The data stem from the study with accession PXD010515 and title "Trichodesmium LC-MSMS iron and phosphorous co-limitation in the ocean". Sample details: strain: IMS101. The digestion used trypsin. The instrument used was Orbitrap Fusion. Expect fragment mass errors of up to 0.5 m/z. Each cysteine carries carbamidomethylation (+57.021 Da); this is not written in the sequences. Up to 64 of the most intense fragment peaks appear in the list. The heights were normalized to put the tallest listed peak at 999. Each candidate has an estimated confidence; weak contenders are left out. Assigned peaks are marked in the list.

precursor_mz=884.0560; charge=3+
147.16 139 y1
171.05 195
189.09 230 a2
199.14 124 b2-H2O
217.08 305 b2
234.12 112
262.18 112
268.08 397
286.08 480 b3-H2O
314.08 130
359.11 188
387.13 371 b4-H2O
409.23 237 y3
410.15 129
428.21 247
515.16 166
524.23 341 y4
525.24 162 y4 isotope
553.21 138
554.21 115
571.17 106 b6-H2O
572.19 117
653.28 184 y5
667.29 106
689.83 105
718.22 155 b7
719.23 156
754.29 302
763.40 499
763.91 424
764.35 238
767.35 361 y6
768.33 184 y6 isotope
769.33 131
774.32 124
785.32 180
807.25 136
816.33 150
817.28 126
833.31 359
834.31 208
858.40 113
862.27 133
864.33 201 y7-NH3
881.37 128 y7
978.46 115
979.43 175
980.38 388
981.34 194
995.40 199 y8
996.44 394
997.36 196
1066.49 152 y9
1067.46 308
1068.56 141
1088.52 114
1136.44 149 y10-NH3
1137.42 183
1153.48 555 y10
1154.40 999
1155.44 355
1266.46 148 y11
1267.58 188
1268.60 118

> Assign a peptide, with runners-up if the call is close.
DTSTPSENSGFNFISANNNEDYVK
Confidence: secure

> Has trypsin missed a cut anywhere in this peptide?
Zero missed sites.

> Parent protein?
Hemolysin-type calcium-binding region (Tery_1355, Q116A6), residues 152 to 175.